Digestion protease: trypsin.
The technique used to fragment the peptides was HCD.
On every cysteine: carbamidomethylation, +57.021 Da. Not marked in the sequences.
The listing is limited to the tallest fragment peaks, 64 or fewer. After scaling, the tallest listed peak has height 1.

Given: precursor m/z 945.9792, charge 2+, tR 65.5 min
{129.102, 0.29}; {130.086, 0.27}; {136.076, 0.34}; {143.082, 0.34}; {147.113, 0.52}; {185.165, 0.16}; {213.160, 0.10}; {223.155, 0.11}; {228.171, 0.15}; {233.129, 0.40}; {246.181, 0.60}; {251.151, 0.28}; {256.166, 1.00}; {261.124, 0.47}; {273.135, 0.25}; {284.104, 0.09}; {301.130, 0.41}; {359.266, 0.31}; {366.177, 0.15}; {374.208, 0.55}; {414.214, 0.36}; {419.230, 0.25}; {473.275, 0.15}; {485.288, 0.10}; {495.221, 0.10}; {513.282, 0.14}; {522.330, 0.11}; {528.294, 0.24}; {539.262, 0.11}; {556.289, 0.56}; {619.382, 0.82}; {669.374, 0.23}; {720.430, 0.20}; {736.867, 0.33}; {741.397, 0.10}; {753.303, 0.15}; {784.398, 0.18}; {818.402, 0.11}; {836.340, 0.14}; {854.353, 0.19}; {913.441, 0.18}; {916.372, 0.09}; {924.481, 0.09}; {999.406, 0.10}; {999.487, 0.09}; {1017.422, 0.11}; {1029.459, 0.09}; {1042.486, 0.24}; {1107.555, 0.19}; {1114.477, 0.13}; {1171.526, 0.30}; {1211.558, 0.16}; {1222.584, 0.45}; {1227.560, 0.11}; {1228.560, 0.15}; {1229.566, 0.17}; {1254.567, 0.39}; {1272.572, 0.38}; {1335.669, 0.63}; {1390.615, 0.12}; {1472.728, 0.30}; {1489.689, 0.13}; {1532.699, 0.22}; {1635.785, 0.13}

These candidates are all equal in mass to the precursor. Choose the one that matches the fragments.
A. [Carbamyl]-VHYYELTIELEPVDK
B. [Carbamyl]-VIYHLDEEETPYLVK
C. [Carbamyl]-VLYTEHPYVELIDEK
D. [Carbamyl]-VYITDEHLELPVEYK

[Carbamyl]-VIYHLDEEETPYLVK, choice B. Tally of matched b and y ions: 2 for A, 24 for B, 8 for C and 5 for D.

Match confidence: confident, 99%
Identified fragments: 147.113 (y1 +K); 246.181 (y2 +V); 359.266 (y3 +L); 522.330 (y4 +Y); 619.382 (y5 +P); 720.430 (y6 +T); 1107.555 (y9 +EEE); 1222.584 (y10 +D); 1335.669 (y11 +L); 1472.728 (y12 +H); 736.867 (y12^2); 1635.785 (y13 +Y); 818.402 (y13^2); 143.082 (b1 +[Carbamyl]-V); 256.166 (b2 +I); 419.230 (b3 +Y); 556.289 (b4 +H); 669.374 (b5 +L); 784.398 (b6 +D); 913.441 (b7 +E); 1042.486 (b8 +E); 1171.526 (b9 +E); 1272.572 (b10 +T); 1532.699 (b12 +PY); 129.102 (y1-H2O); 130.086 (y1-NH3); 1254.567 (b10-H2O); 228.171 (a2); 528.294 (a4); 185.165 (int(LV-CO)); 213.160 (int(LV)); 223.155 (int(HL-CO)); 233.129 (int(PY-CO)); 251.151 (int(HL)); 261.124 (int(PY)); 273.135 (int(YH-CO)); 301.130 (int(YH)); 366.177 (int(HLD)); 374.208 (int(PYL)); 414.214 (int(IYH)); 473.275 (int(PYLV)); 495.221 (int(HLDE)); 136.076 (imm Y)